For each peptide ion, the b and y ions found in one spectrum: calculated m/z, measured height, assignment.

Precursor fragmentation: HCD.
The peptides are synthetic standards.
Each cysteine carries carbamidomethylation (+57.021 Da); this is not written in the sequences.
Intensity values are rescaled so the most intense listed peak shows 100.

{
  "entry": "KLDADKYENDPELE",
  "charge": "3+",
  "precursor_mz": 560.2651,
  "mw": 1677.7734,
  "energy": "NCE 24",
  "mz": [148.060, 261.145, 357.213, 539.264, 543.277, 596.778, 645.304, 709.825, 766.367, 775.846, 1192.548],
  "rel_int": [39, 26, 1, 1, 2, 12, 3, 100, 46, 8, 2],
  "label": ["y1", "y2", "b3", "b9 2+", "b5", "b10 2+", "b11 2+", "b12 2+", "b13 2+", "y13 2+", "b10"]
}

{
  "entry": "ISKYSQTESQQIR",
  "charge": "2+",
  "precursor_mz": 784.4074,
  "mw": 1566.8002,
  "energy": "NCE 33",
  "mz": [175.119, 201.123, 288.203, 329.218, 416.262, 492.282, 544.320, 579.314, 620.302, 631.352, 684.349, 707.372, 727.865, 760.395, 808.420, 861.442, 937.463, 989.501, 1076.533, 1239.596, 1367.691, 1454.723],
  "rel_int": [12, 4, 4, 13, 7, 29, 5, 5, 2, 22, 50, 4, 36, 22, 2, 43, 2, 30, 100, 74, 4, 2],
  "label": ["y1", "b2", "y2", "b3", "y3", "b4", "y4", "b5", "y10 2+", "y5", "y11 2+", "b6", "y12 2+", "y6", "b7", "y7", "b8", "y8", "y9", "y10", "y11", "y12"]
}

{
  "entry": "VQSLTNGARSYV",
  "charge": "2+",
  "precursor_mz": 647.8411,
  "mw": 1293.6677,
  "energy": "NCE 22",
  "mz": [228.134, 281.150, 315.166, 368.182, 428.250, 524.283, 529.298, 589.302, 595.320, 598.307, 652.341, 766.384, 867.432, 980.516, 1067.548],
  "rel_int": [100, 4, 25, 4, 12, 6, 11, 4, 6, 2, 11, 3, 5, 2, 13],
  "label": ["b2", "y2", "b3", "y3", "b4", "y4", "b5", "b11 2+", "y5", "y11 2+", "y6", "y7", "y8", "y9", "y10"]
}

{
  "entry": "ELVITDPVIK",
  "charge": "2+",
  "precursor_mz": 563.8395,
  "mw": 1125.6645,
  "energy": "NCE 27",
  "mz": [147.113, 243.134, 260.197, 342.202, 393.242, 442.776, 455.286, 456.318, 571.345, 672.393, 785.477, 884.545],
  "rel_int": [5, 56, 5, 21, 8, 4, 2, 43, 17, 100, 91, 53],
  "label": ["y1", "b2", "y2", "b3", "y7 2+", "y8 2+", "b4", "y4", "y5", "y6", "y7", "y8"]
}

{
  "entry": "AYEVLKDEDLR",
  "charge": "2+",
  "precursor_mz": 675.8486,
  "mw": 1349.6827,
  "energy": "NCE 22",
  "mz": [175.119, 235.108, 288.203, 364.150, 403.230, 463.219, 494.277, 532.273, 558.798, 576.303, 640.330, 647.299, 704.398, 775.394, 819.425, 888.479, 948.467, 987.547, 1063.494, 1116.589],
  "rel_int": [3, 8, 100, 14, 2, 11, 7, 5, 13, 7, 4, 13, 1, 15, 4, 13, 1, 5, 47, 3],
  "label": ["y1", "b2", "y2", "b3", "y3", "b4", "y8 2+", "y4", "y9 2+", "b5", "y10 2+", "y5", "b6", "y6", "b7", "y7", "b8", "y8", "b9", "y9"]
}

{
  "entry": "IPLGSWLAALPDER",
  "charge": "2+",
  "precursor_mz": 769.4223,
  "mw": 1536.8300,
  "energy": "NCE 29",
  "mz": [175.119, 211.144, 304.162, 324.228, 381.250, 419.188, 468.282, 516.241, 629.325, 654.361, 664.354, 700.362, 712.880, 767.445, 771.400, 838.482, 884.484, 909.519, 1022.603, 1070.563, 1157.595, 1214.616, 1234.683, 1327.700, 1424.753],
  "rel_int": [9, 42, 84, 12, 10, 2, 11, 51, 23, 25, 2, 36, 100, 12, 68, 8, 36, 15, 9, 19, 11, 30, 6, 21, 4],
  "label": ["y1", "b2", "y2", "b3", "b4", "y3", "b5", "y4", "y5", "b6", "y12 2+", "y6", "y13 2+", "b7", "y7", "b8", "y8", "b9", "b10", "y9", "y10", "y11", "b12", "y12", "y13"]
}

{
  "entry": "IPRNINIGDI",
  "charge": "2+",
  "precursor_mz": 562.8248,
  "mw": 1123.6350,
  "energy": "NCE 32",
  "mz": [132.102, 247.129, 297.690, 304.150, 354.711, 367.245, 411.253, 417.234, 481.288, 497.277, 506.283, 594.372, 708.415, 821.499, 878.521, 914.505, 993.548, 1011.558],
  "rel_int": [36, 29, 1, 7, 24, 3, 2, 4, 9, 9, 1, 18, 100, 25, 33, 4, 58, 25],
  "label": ["y1", "y2", "b5 2+", "y3", "b6 2+", "b3", "b7 2+", "y4", "b4", "b9 2+", "y9 2+", "b5", "b6", "b7", "b8", "y8", "b9", "y9"]
}

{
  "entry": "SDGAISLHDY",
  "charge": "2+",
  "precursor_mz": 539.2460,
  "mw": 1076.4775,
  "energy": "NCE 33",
  "mz": [182.081, 203.066, 260.088, 297.108, 331.125, 374.187, 434.167, 444.209, 547.251, 634.283, 747.367, 818.404, 875.426, 990.453],
  "rel_int": [10, 64, 94, 5, 40, 4, 100, 3, 19, 78, 53, 11, 40, 4],
  "label": ["y1", "b2", "b3", "y2", "b4", "y6 2+", "y3", "b5", "y4", "y5", "y6", "y7", "y8", "y9"]
}

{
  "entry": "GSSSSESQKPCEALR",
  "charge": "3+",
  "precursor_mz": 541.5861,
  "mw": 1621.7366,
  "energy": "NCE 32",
  "mz": [145.061, 175.119, 288.203, 359.240, 373.187, 437.234, 488.283, 501.263, 544.779, 609.301, 648.313, 652.817, 696.333, 739.849, 745.366, 783.365, 873.461, 1001.520, 1088.552],
  "rel_int": [16, 7, 1, 5, 13, 13, 3, 4, 46, 31, 6, 64, 49, 51, 100, 1, 14, 2, 5],
  "label": ["b2", "y1", "y2", "y3", "y6 2+", "y7 2+", "y4", "y8 2+", "y9 2+", "y10 2+", "y5", "y11 2+", "y12 2+", "y13 2+", "y6", "y14 2+", "y7", "y8", "y9"]
}

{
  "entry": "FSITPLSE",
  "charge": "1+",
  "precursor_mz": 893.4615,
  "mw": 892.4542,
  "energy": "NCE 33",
  "mz": [148.060, 235.092, 235.108, 348.177, 445.229, 449.239, 546.277, 659.376, 746.393],
  "rel_int": [2, 17, 2, 8, 100, 17, 21, 2, 1],
  "label": ["y1", "y2", "b2", "y3", "y4", "b4", "y5", "b6", "y7"]
}

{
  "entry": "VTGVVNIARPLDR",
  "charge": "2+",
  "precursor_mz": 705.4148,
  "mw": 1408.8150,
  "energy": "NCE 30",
  "mz": [175.119, 201.123, 258.145, 290.146, 357.213, 420.756, 456.282, 477.778, 500.283, 527.312, 570.325, 605.357, 655.881, 656.384, 683.409, 727.421, 910.547, 1120.684, 1235.711],
  "rel_int": [100, 8, 12, 3, 22, 3, 7, 3, 24, 4, 3, 12, 10, 5, 25, 2, 12, 2, 48],
  "label": ["y1", "b2", "b3", "y2", "b4", "y7 2+", "b5", "y8 2+", "y4", "y9 2+", "b6", "y11 2+", "y12 2+", "y5", "b7", "y6", "b9", "b11", "b12"]
}